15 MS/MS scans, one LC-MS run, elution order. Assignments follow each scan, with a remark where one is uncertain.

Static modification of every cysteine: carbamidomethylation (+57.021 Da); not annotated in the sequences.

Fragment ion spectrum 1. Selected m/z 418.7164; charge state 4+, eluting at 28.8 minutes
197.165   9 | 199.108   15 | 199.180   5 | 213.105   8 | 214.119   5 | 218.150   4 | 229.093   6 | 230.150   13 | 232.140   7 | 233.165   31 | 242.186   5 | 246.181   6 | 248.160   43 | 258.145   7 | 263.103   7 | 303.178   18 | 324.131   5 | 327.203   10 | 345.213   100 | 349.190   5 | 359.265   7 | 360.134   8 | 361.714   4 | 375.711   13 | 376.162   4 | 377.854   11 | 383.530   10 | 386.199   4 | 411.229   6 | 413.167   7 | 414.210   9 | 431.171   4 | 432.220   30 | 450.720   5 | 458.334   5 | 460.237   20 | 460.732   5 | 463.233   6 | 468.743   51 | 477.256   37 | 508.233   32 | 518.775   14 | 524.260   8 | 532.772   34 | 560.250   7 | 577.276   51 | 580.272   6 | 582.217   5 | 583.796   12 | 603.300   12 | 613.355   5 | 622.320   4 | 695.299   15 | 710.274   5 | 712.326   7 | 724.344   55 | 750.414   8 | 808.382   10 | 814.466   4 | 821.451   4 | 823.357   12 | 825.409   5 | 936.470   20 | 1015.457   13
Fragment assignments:
  248.16 y2
  345.21 y3
  460.24 y4
  242.19 b2
  613.36 b5
  750.41 b6
  375.71 b6++
  821.45 b7
  411.23 b7++
  936.47 b8
  468.74 b8++
  532.77 b9++
  230.15 y2-H2O
  327.20 y3-H2O
  524.26 b9-NH3++
  414.21 prec-NH3++++
  324.13 HAD internal
Potential peptides:
- KLLEEHADQFDPTK picked at isotope +1 (confidence 99%)
Mods: none | Calculated monoisotopic mass: 1669.8312 Da | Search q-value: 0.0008

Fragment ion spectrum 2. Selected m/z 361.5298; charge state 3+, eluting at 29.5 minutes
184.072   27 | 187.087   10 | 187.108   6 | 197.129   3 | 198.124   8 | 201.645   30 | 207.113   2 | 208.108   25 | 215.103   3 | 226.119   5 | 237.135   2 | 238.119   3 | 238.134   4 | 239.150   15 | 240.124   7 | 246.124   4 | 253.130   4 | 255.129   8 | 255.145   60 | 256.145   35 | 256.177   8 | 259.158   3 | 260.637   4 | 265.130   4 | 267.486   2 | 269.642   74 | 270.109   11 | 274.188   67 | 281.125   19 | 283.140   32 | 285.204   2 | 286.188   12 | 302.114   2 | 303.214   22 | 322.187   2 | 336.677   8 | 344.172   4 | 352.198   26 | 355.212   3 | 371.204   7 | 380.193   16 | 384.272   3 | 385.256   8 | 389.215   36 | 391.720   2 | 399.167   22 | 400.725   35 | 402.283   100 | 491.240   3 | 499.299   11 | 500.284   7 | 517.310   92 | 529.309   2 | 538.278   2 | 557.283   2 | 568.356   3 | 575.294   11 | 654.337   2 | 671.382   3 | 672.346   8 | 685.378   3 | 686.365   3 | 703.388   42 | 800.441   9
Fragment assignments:
  303.21 y2
  402.28 y3
  201.65 y3++
  517.31 y4
  259.16 y4++
  703.39 y5
  352.20 y5++
  800.44 y6
  400.73 y6++
  184.07 b3
  283.14 b4
  380.19 b5
  285.20 y2-H2O
  286.19 y2-NH3
  384.27 y3-H2O
  385.26 y3-NH3
  499.30 y4-H2O
  500.28 y4-NH3
  685.38 y5-H2O
  686.37 y5-NH3
  391.72 y6-H2O++
  265.13 b4-H2O
  255.15 a4
  187.11 DV-CO internal
  197.13 VP internal
  208.11 S[Dehydrated]GV-H2O internal
  215.10 DV internal
  226.12 S[Dehydrated]GV internal
  256.18 VR internal
  302.11 WD internal
  371.20 DVR internal
  399.17 PWD internal
  557.28 WDVR internal
  654.34 PWDVR internal
Potential peptides:
- GS[Dehydrated]GVPWDVRK (confidence 85%)
- something else (confidence 15%)
Mods: dehydration on S2 | Calculated monoisotopic mass: 1081.5669 Da | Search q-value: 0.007

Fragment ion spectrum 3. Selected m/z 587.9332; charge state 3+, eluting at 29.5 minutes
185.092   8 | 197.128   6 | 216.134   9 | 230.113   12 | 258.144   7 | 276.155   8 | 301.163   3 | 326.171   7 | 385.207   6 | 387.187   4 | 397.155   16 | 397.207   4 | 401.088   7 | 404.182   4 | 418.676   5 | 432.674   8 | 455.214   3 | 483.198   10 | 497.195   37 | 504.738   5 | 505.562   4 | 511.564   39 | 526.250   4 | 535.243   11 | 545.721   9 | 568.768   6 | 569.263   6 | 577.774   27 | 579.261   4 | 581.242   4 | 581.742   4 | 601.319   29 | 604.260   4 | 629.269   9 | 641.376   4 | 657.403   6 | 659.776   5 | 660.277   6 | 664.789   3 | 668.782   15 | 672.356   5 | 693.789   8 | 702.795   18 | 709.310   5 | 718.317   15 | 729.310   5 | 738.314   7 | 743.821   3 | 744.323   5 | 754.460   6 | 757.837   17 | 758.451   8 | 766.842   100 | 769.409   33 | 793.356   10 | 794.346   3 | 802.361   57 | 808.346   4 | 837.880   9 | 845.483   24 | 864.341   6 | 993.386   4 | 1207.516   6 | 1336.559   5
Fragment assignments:
  276.16 y2
  601.32 y5
  301.16 y5++
  672.36 y6
  769.41 y7
  385.21 y7++
  1207.52 y11
  604.26 y11++
  1336.56 y12
  668.78 y12++
  718.32 y13++
  766.84 y14++
  511.56 y14+++
  802.36 y15++
  535.24 y15+++
  837.88 y16++
  230.11 b3
  864.34 b9
  993.39 b10
  258.14 y2-H2O
  387.19 y3-H2O
  659.78 y12-H2O++
  709.31 y13-H2O++
  757.84 y14-H2O++
  793.36 y15-H2O++
  197.13 PV internal
  326.17 PVE internal
  397.21 APVE internal
  455.21 PVEE internal
  660.28 y12-H2O++ isotope
Potential peptides:
- SAAPVEAEAEPAPVEEK with a calcium ion in place of two protons (+37.947 Da) (unlocalised) (confidence 90%)

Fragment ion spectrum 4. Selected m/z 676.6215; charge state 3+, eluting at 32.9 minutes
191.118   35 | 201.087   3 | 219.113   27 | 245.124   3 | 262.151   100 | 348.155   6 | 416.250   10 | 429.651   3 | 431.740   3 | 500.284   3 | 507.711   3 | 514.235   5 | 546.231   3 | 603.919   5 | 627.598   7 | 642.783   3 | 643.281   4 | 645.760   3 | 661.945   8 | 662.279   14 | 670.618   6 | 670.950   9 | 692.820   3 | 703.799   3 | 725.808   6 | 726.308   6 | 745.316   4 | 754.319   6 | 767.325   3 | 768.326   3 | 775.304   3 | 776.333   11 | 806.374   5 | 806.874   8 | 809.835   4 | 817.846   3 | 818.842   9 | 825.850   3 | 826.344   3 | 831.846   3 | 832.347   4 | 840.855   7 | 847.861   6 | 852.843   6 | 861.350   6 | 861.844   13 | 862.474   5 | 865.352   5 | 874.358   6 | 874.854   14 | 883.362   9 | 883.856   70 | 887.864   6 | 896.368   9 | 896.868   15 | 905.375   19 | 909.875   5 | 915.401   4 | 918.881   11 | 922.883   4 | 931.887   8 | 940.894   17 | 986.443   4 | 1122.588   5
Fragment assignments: nothing assigned
Potential peptides: unassigned

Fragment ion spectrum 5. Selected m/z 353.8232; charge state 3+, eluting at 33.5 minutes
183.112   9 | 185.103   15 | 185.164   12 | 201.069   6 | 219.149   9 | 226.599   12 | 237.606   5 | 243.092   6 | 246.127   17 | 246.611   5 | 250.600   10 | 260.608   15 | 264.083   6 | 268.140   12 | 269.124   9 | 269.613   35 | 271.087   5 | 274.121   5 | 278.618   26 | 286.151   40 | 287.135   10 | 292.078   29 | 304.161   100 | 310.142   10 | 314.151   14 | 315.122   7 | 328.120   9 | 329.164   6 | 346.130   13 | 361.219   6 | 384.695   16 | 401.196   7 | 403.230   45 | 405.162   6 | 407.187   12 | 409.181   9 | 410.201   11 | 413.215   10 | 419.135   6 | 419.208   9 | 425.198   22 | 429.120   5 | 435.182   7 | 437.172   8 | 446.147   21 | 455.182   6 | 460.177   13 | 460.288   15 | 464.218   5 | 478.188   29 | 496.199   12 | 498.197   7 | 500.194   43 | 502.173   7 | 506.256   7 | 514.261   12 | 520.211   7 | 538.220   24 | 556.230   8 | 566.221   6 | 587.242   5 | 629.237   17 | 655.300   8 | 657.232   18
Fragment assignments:
  304.16 y2
  403.23 y3
  556.23 y4
  278.62 y4++
  655.30 y5
  384.70 y6++
  310.14 y7+++
  292.08 b2
  405.16 b3
  657.23 b5
  286.15 y2-H2O
  287.14 y2-NH3
  538.22 y4-H2O
  269.61 y4-H2O++
  264.08 a2
  629.24 a5
  246.13 CL-CO internal
  274.12 CL internal
Potential peptides:
- MCLVEVER with an aluminium ion in place of three protons (+23.958 Da) (unlocalised) (confidence 90%)

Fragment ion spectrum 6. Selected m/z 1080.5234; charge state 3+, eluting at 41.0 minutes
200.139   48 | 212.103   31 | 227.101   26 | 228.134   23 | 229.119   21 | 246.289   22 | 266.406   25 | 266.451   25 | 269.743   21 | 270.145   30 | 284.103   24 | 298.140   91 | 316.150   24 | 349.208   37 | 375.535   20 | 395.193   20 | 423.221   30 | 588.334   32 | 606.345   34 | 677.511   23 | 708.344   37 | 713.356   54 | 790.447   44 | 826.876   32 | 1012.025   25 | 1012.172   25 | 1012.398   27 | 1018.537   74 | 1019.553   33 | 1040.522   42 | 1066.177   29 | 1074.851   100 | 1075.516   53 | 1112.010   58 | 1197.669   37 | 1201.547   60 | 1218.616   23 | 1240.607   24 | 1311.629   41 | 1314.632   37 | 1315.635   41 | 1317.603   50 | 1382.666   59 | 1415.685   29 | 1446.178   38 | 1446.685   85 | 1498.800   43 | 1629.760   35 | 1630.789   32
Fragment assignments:
  349.21 y3
  606.35 y5
  1018.54 y9
  1240.61 y11
  1311.63 y12
  1382.67 y13
  228.13 b2
  713.36 b6
  1201.55 b10
  1314.63 b11
  1415.69 b12
  708.34 b12++
  1629.76 b14
  1317.60 b24++
  1446.18 b26++
  588.33 y5-H2O
  200.14 a2
  1074.85 prec-NH3+++
  229.12 DL internal
  298.14 TVD-H2O internal
  316.15 TVD internal
  1315.64 b11 isotope
  1446.69 b26++ isotope
Potential peptides:
- NIEEARPFEDLTVDEVAAAEPSIDEKTTK + a sodium ion in place of a proton (+21.982 Da) (site open) (confidence 40%)
- something else (confidence 60%)

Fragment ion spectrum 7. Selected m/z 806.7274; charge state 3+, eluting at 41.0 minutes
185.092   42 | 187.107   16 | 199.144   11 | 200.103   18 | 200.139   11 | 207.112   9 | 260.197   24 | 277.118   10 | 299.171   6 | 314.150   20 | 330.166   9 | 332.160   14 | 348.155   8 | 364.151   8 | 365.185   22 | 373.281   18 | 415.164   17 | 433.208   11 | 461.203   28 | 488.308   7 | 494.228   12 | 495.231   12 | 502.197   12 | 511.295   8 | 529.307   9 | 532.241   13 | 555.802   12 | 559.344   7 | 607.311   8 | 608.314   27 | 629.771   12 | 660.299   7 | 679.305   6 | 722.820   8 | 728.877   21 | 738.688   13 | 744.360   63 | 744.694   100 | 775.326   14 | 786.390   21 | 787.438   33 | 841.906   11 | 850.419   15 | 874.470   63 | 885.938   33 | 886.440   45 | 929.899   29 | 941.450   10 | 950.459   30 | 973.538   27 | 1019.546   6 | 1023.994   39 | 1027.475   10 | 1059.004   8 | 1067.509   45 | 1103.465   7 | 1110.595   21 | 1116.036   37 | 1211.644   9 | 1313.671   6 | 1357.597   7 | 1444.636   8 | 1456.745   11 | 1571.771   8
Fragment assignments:
  260.20 y2
  373.28 y3
  488.31 y4
  559.34 y5
  787.44 y7
  874.47 y8
  973.54 y9
  1110.60 y10
  555.80 y10++
  1211.64 y11
  1456.75 y14
  728.88 y14++
  1571.77 y15
  786.39 y15++
  850.42 y16++
  885.94 y17++
  950.46 y18++
  1023.99 y19++
  1067.51 y20++
  1116.04 y21++
  744.36 y21+++
  187.11 b2
  1444.64 b14
  722.82 b14++
  841.91 y16-NH3++
  941.45 y18-H2O++
  1059.00 y20-NH3++
  185.09 PS internal
  200.10 AQ internal
  277.12 FE internal
  314.15 PSF-H2O internal
  332.16 PSF internal
  348.16 FEA internal
  364.15 SFE internal
  415.16 PMAD internal
  461.20 PSFE internal
  532.24 PSFEA internal
  660.30 PSFEAQ internal
  744.69 y21+++ isotope
  886.44 y17++ isotope
Potential peptides:
- SVPSFEAQN[Deamidated]GSTTHVSPMADILK picked at isotope +1 (confidence 90%)
Mods: deamidation on N9 | Calculated monoisotopic mass: 2416.1580 Da

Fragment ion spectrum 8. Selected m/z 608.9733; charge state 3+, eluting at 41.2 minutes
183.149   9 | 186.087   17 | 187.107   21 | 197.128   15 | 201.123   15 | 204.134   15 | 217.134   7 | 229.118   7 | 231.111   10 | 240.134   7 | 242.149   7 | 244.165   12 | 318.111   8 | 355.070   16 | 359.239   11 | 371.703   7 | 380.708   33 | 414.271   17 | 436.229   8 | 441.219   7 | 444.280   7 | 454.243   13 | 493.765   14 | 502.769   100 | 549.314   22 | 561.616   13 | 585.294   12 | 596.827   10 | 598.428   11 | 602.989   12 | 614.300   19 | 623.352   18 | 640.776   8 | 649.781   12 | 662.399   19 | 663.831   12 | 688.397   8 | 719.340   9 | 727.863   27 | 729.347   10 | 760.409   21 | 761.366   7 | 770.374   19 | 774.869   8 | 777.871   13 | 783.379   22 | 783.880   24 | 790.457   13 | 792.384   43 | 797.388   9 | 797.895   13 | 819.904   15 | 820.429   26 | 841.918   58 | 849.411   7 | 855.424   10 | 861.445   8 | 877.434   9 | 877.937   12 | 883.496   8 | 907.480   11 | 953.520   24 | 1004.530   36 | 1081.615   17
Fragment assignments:
  204.13 y2
  414.27 y4
  614.30 y11++
  663.83 y12++
  727.86 y13++
  792.38 y14++
  841.92 y15++
  561.62 y15+++
  877.43 y16++
  585.29 y16+++
  242.15 b3
  187.11 y2-NH3
  783.38 y14-H2O++
  783.88 y14-H2O++ isotope
  877.94 y16++ isotope
Potential peptides:
- AAVEQVPTTAYELPLGK + a calcium ion in place of two protons (+37.947 Da) (site open) (confidence 90%)

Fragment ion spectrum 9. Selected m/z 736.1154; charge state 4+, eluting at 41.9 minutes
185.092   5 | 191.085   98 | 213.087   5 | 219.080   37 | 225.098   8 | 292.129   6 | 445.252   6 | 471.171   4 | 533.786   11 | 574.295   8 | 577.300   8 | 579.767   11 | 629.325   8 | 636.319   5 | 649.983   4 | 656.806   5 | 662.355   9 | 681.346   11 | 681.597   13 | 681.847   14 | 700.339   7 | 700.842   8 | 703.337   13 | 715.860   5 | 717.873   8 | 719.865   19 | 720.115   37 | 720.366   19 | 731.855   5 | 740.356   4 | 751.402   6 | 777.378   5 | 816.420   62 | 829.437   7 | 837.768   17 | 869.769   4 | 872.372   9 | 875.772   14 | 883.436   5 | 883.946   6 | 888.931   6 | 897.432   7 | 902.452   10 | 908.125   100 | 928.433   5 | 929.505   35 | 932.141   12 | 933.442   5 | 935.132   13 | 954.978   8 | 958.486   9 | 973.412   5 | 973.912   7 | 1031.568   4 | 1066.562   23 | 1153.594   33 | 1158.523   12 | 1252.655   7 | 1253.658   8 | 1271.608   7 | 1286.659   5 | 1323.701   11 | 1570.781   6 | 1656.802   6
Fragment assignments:
  445.25 y4
  574.30 y5
  703.34 y6
  816.42 y7
  929.51 y8
  1066.56 y9
  533.79 y9++
  1153.59 y10
  577.30 y10++
  1252.66 y11
  1323.70 y12
  662.36 y12++
  751.40 y20+++
  875.77 y23+++
  908.13 y24+++
  681.35 y24++++
  219.08 b2
  717.87 y13-NH3++
  191.09 a2
  719.87 prec-CH4SO++++
  185.09 PD-CO internal
  213.09 PD internal
  225.10 SH internal
  471.17 PDEE internal
  740.36 PDEEIR internal
  681.60 y24++++ isotope
  681.85 y24++++ 2nd isotope
  720.12 prec-CH4SO++++ isotope
  720.37 prec-CH4SO++++ 2nd isotope
  1253.66 y11 isotope
Potential peptides:
- M[Oxidation]APDEEIRSTTEIQAVSHIIEENGVR picked at isotope +1 (confidence 90%)
Mods: oxidation on M1 | Calculated monoisotopic mass: 2939.4295 Da | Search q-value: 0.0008

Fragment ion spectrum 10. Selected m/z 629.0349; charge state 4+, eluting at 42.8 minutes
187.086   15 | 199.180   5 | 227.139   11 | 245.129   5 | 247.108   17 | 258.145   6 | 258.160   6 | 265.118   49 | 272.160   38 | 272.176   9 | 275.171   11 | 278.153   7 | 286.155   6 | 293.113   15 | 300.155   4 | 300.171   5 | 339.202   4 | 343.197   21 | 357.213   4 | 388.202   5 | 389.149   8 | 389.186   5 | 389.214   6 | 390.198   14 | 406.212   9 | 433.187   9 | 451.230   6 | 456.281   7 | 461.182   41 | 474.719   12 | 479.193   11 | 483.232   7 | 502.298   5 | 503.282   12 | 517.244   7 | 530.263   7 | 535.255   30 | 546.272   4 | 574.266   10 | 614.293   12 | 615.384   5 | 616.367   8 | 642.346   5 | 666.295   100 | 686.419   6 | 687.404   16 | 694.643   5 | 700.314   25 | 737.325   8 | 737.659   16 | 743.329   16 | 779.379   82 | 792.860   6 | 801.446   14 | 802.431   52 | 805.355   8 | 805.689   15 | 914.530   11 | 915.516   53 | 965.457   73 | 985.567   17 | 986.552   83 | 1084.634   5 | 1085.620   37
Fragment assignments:
  451.23 y3
  614.29 y4
  743.33 y5
  805.36 y18+++
  286.16 b2
  700.31 b11++
  792.86 b13++
  258.16 a2
  805.69 y18+++ isotope
Potential peptides:
- VWEPLEEQPRPGQWEYFER, carrying a calcium ion in place of two protons (+37.947 Da) at an undetermined site (confidence 40%)
- something else (confidence 60%)

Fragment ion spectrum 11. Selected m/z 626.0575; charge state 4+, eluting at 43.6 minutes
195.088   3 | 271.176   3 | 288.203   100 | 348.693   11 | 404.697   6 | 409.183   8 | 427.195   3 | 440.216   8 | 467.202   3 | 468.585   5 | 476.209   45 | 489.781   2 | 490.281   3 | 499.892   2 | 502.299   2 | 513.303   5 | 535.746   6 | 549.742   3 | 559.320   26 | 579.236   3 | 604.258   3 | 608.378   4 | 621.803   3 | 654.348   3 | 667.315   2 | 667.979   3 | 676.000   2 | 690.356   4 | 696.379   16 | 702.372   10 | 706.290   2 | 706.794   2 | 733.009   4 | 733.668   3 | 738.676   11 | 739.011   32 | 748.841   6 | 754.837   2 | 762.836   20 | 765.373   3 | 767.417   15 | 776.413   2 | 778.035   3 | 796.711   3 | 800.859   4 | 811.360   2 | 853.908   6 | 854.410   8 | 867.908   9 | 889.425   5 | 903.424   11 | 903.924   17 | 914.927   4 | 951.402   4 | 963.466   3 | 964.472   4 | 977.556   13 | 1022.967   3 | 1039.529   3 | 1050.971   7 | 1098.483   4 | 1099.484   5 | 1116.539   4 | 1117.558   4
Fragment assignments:
  288.20 y2
  502.30 y4
  559.32 y5
  696.38 y6
  348.69 y6++
  767.42 y7
  977.56 y9
  702.37 y14++
  468.59 y14+++
  796.71 y23+++
  951.40 b9
  1098.48 b10
  271.18 y2-NH3
  621.80 prec-NH3++++
  195.09 HG internal
  409.18 HGVD internal
  427.20 PGGSQ internal
  1099.48 b10 isotope
Potential peptides:
- LGSENLALDFPGGSQPLAHGVDIR plus a calcium ion in place of two protons (+37.947 Da), site not determined (confidence 40%)
- something else (confidence 60%)

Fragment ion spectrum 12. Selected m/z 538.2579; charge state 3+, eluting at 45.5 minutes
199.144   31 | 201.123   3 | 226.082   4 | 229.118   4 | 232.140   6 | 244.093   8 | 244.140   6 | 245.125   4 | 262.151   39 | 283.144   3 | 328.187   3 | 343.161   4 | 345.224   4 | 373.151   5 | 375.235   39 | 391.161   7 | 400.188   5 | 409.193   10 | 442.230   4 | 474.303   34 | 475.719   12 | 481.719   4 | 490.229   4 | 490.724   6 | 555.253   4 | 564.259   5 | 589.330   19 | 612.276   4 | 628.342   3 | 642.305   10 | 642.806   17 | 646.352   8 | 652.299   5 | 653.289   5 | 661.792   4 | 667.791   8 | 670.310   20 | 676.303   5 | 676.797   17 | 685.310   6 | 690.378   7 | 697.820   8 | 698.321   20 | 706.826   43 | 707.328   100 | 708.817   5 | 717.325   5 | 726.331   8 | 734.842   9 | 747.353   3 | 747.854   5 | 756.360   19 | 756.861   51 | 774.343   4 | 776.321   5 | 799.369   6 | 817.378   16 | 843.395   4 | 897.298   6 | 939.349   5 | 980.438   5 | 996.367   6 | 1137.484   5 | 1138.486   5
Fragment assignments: nothing assigned
Potential peptides: unassigned

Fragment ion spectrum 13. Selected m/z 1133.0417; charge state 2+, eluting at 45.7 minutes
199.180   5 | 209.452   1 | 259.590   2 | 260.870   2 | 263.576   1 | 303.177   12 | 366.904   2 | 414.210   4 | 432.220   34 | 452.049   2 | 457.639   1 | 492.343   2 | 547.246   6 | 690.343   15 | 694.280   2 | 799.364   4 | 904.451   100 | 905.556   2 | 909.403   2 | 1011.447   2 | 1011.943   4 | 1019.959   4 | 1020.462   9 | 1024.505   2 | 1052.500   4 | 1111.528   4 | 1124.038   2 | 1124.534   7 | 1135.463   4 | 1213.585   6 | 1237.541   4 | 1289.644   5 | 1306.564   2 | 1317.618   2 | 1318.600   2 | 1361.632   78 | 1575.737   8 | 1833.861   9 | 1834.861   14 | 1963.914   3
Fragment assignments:
  303.18 y3
  432.22 y4
  547.25 y5
  904.45 y8
  1213.59 y11
  1575.74 y14
  1019.96 y19++
  690.34 b7
  1052.50 b10
  1361.63 b13
  1833.86 b17
  414.21 y4-H2O
  1011.45 y19-NH3++
  199.18 a2
  1024.51 a10
  1124.04 prec-H2O++
  1124.53 prec-NH3++
  1011.94 y19-NH3++ isotope
  1020.46 y19++ isotope
  1834.86 b17 isotope
Potential peptides:
- LIPTGADFQSPPDPFIDEGAR with a sodium ion in place of a proton (+21.982 Da); the site is not settled (confidence 40%)
- something else (confidence 60%)

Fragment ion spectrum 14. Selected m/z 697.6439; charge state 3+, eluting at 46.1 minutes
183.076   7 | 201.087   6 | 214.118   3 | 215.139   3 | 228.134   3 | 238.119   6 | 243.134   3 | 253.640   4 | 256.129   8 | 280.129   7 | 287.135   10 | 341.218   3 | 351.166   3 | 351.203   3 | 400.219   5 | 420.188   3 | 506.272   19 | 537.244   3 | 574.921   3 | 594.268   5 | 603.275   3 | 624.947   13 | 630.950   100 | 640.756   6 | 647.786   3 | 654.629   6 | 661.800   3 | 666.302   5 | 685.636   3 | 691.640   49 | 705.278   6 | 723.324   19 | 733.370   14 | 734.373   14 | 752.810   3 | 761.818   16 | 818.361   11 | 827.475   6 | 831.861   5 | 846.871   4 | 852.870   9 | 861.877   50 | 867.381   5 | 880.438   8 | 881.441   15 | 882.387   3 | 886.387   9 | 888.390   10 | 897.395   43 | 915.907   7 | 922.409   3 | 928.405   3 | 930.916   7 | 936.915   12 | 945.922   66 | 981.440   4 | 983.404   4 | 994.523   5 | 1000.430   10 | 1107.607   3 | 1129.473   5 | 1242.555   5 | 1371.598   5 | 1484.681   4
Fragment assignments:
  506.27 y4
  253.64 y4++
  666.30 y5
  723.32 y6
  886.39 y7
  1000.43 y8
  1129.47 y9
  1242.56 y10
  705.28 y11++
  761.82 y12++
  818.36 y13++
  861.88 y14++
  897.40 y15++
  945.92 y16++
  630.95 y16+++
  981.44 y17++
  654.63 y17+++
  201.09 b2
  983.40 y8-NH3
  752.81 y12-H2O++
  852.87 y14-H2O++
  888.39 y15-H2O++
  936.92 y16-H2O++
  183.08 b2-H2O
  280.13 b3-H2O
  351.17 b4-H2O
  691.64 prec-H2O+++
  215.14 LE-CO internal
  238.12 PAS-H2O internal
  243.13 LE internal
  256.13 PAS internal
Potential peptides:
- EAPASIIELENYGCPFSR with a calcium ion in place of two protons (+37.947 Da); the site is not settled (confidence 90%)

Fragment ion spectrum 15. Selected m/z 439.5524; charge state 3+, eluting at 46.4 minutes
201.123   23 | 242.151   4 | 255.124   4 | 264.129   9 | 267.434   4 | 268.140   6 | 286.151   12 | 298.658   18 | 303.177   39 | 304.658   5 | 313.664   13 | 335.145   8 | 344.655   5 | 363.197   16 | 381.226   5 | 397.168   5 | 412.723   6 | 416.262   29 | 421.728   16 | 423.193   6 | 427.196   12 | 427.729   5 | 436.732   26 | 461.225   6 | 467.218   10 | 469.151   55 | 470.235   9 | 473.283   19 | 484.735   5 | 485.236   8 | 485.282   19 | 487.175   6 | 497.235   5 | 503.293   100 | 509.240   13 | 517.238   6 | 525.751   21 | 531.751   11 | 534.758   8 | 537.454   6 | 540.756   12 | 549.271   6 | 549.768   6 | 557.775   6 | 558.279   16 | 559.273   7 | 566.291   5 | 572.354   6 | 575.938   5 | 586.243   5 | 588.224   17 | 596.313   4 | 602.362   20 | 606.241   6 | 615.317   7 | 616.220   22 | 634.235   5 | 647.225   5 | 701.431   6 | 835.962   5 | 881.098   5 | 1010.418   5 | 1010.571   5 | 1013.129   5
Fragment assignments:
  303.18 y2
  416.26 y3
  503.29 y4
  602.36 y5
  701.43 y6
  201.12 b2
  469.15 b4
  616.22 b5
  286.15 y2-NH3
  485.28 y4-H2O
  588.22 a5
  242.15 LQ internal
Potential peptides:
- SLEDFVVSLQR with an aluminium ion in place of three protons (+23.958 Da); the site is not settled (confidence 90%)

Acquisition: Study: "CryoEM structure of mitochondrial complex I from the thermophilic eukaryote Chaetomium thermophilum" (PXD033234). Sample organism: Thermochaetoides thermophila. Conditions of this sample: material: purified mitochondrial complex I. Peptides were produced with trypsin as the protease. Fragmentation: HCD; instrument: Orbitrap Fusion Lumos.